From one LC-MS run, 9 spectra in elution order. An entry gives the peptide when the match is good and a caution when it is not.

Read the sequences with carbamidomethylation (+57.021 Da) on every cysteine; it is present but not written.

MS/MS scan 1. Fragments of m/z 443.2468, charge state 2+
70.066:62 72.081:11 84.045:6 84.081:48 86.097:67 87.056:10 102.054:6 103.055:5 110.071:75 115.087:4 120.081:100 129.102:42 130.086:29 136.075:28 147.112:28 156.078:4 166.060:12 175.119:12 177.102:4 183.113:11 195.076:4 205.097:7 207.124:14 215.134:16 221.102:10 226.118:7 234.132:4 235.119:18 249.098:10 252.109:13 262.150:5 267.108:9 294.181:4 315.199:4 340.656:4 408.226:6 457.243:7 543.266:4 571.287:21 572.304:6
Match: no peptide assigned

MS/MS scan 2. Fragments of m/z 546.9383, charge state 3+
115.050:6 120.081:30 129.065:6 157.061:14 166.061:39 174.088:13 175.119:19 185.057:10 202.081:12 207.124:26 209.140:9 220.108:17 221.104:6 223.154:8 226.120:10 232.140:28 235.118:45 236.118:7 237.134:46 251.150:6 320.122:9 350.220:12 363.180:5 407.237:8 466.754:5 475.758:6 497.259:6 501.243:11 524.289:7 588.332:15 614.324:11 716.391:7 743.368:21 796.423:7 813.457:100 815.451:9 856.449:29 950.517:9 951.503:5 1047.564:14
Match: NSDFGAPHPQVQSVR, 0.90
Monoisotopic mass: 1637.7910 Da
Cleavages seen: 6 of 14
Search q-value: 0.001
Species: Mus musculus
Labelled peaks: 813.46 (y7) | 120.08 (immonium F) | 175.12 (y1) | 1047.56 (y9) | 174.09 (a2) | 202.08 (b2) | 185.06 (b2-NH3) | 226.12 (internal GAP) | 950.52 (y8) | 320.12 (internal DFG) | 407.24 (y7²⁺) | 524.29 (y9²⁺) | 716.39 (y6) | 796.42 (y7-NH3) | 475.76 (y8²⁺) | 466.75 (y8-H2O²⁺) | 363.18 (internal HPQ)

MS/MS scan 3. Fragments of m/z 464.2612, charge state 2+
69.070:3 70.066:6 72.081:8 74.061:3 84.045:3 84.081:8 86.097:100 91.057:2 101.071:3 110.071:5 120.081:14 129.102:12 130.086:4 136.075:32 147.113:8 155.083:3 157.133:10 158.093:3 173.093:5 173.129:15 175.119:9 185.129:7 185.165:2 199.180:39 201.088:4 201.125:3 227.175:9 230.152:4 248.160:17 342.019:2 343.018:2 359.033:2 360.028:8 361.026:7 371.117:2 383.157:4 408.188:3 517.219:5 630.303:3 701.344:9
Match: IIALDGD(-h2o)TK, 0.45 / IIALD(-h2o)GDTK, 0.45
Too few site-determining ions to place the modification firmly.
Species: Mus musculus
Labelled peaks for the first candidate: 86.10 (immonium L/I) | 199.18 (a2) | 248.16 (y2) | 129.10 (y1-H2O) | 157.13 (internal IA-CO) | 701.34 (y7) | 227.18 (b2) | 84.08 (immonium K-NH3) | 147.11 (y1) | 185.13 (internal IA) | 517.22 (y5) | 130.09 (y1-NH3) | 230.15 (y2-H2O) | 383.16 (internal LDGD(-h2o)) | 630.30 (y6) | 74.06 (immonium T) | 371.12 (internal DGD(-h2o)T)

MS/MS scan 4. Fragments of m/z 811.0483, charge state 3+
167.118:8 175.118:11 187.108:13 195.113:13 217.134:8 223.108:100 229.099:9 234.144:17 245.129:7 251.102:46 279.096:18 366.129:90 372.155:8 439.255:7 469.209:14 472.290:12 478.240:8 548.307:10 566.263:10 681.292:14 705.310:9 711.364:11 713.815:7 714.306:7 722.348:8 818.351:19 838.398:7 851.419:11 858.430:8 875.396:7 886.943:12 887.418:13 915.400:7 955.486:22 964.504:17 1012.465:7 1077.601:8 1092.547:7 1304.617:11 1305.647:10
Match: SYDVPPPPME(me)PDHPFYSNISK, 0.85
Monoisotopic mass: 2430.1202 Da
Cleavages seen: 10 of 20
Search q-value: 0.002
Species: Mus musculus
Labelled peaks: 223.11 (a2) | 366.13 (b3) | 251.10 (b2) | 955.49 (y8) | 279.10 (internal YD) | 234.14 (y2) | 469.21 (internal PPME(me)) | 681.29 (internal PPME(me)PD) | 195.11 (internal PP) | 1304.62 (y11) | 711.36 (y6) | 566.26 (internal PPPME(me)) | 548.31 (y5) | 229.10 (internal PM) | 858.43 (y7) | 372.16 (internal PME(me)) | 167.12 (internal PP-CO) | 217.13 (internal PF-CO) | 722.35 (internal PFYSNI) | 478.24 (y8²⁺) | 838.40 (y14²⁺) | 245.13 (internal PF) | 1092.55 (y9)

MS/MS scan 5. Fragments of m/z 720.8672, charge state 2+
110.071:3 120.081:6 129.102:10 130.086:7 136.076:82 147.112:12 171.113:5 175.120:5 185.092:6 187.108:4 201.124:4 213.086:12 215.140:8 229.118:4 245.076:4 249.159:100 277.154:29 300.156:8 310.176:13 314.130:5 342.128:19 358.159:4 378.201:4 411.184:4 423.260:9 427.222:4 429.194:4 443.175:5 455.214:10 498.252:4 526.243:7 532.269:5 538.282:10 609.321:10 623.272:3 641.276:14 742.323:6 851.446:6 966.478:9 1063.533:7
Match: YITPDQ(deam)LADLYK, 0.98
Monoisotopic mass: 1439.7184 Da
Cleavages seen: 9 of 11
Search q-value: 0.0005
Species: Mus musculus
Labelled peaks: 249.16 (a2) | 136.08 (immonium Y) | 277.15 (b2) | 342.13 (internal PDQ(deam)) | 641.28 (internal PDQ(deam)LAD) | 310.18 (y2) | 213.09 (internal PD) | 147.11 (y1) | 538.28 (y4) | 129.10 (y1-H2O) | 455.21 (internal PDQ(deam)L) | 609.32 (y5) | 423.26 (y3) | 966.48 (y8) | 300.16 (internal LAD) | 215.14 (internal IT) | 1063.53 (y9) | 130.09 (y1-NH3) | 851.45 (y7) | 185.09 (internal PD-CO) | 443.18 (internal TPDQ(deam)) | 532.27 (y9²⁺) | 245.08 (internal DQ(deam)) | 378.20 (b3) | 358.16 (internal DQ(deam)L) | 429.19 (internal DQ(deam)LA) | 201.12 (internal DL-CO) | 229.12 (internal DL)

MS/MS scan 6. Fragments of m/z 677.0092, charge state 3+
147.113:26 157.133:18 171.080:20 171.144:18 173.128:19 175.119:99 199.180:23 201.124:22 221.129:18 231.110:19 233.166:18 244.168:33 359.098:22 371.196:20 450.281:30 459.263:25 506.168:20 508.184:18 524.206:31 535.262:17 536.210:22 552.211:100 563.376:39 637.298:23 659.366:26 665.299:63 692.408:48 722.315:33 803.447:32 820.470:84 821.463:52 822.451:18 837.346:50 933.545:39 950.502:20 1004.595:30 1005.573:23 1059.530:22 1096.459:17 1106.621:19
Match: M(ox)SSTFIGN(-nh3)STAIQELFKR, 0.35
Labelled peaks: 552.21 (b5-H2O) | 175.12 (y1) | 820.47 (y6) | 665.30 (b6-H2O) | 837.35 (b8) | 692.41 (y5) | 563.38 (y4) | 933.55 (y7) | 722.32 (b7-H2O) | 803.45 (y6-NH3) | 1004.60 (y8) | 450.28 (y3) | 1096.46 (b11)

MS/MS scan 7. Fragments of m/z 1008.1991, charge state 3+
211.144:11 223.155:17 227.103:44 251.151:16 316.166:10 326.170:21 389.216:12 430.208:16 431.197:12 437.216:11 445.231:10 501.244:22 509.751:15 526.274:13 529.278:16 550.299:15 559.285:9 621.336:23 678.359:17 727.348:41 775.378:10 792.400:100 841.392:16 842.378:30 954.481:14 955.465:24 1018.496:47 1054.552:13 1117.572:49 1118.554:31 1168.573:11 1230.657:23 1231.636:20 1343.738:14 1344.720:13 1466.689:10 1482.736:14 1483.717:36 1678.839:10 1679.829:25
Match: HIADLAGNPEVILPVPAFNVIN(deam)GGSHAGNK, 0.95 / HIADLAGNPEVILPVPAFN(deam)VINGGSHAGNK, 0.05
Too few site-determining ions to place the modification firmly.
Monoisotopic mass: 3021.5672 Da
Cleavages seen: 18 of 29
Labelled peaks for the first candidate: 792.40 (b8) | 1117.57 (b11) | 1018.50 (b10) | 227.10 (internal PE) | 727.35 (y8) | 1483.72 (y15) | 842.38 (y9) | 955.47 (y10) | 1230.66 (b12) | 621.34 (b6) | 501.24 (b10-NH3²⁺) | 326.17 (internal PEV) | 223.16 (a2) | 678.36 (b7) | 529.28 (internal PAFNV) | 430.21 (internal PAFN) | 251.15 (b2) | 509.75 (b10²⁺) | 550.30 (b5) | 1343.74 (b13) | 526.27 (y5) | 389.22 (y4) | 1168.57 (y12) | 211.14 (internal LP) | 437.22 (b4) | 316.17 (internal PAF) | 775.38 (b8-NH3) | 445.23 (b9²⁺) | 1466.69 (y15-NH3) | 559.29 (b11²⁺)

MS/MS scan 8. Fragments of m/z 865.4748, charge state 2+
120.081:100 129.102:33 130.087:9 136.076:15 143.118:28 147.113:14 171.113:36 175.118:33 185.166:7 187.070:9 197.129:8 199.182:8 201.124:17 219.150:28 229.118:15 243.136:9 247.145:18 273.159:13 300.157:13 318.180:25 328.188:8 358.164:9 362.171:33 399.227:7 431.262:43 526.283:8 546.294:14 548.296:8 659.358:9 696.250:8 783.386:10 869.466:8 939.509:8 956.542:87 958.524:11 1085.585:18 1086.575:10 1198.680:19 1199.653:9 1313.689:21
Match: AVFVDLEPTVIDE(me)IR, 0.85
Monoisotopic mass: 1728.9298 Da
Cleavages seen: 9 of 14
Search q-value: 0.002
Species: Mus musculus
Labelled peaks: 120.08 (immonium F) | 956.54 (y8) | 431.26 (y3) | 171.11 (b2) | 175.12 (y1) | 362.17 (internal FVD) | 143.12 (a2) | 219.15 (internal VF-CO) | 318.18 (b3) | 1313.69 (y11) | 1198.68 (y10) | 1085.59 (y9) | 247.15 (internal VF) | 201.12 (internal TV) | 229.12 (internal DL) | 546.29 (y4) | 243.14 (internal LE) | 939.51 (y8-NH3) | 328.19 (internal VDL)

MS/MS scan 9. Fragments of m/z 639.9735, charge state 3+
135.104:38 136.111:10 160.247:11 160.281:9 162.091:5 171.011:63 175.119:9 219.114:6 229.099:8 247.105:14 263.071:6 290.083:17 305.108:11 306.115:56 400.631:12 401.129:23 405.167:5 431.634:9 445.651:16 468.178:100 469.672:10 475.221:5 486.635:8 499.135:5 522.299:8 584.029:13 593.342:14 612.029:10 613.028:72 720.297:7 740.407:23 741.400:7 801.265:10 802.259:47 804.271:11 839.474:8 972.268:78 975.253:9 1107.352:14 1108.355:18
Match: (ac)-FGVEQDVDM(ox)VFASFIR, 0.40
Labelled peaks: 740.41 (y6) | 593.34 (y5) | 247.11 (b2) | 175.12 (y1) | 229.10 (b2-H2O) | 522.30 (y4) | 839.47 (y7) | 219.11 (a2) | 162.09 (a1) | 475.22 (b4)

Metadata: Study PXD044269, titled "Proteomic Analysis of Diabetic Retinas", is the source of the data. Species of origin: Mus musculus. The study asks how diabetes changes the retinal proteome and O-glycoproteome in mice. Retinas from streptozotocin-induced diabetic and vehicle-treated control mice were taken 12 weeks after injection and analysed by global GeLC-MS/MS proteomics, with a separate O-glycan enriched workflow. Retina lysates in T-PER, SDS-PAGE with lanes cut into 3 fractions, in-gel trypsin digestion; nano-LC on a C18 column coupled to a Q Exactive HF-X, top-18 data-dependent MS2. Sample conditions: strain: C57BL/6J; material: retina; extract: global proteome (no glycan enrichment). Digestion: trypsin. Tandem mass spectra were obtained by HCD.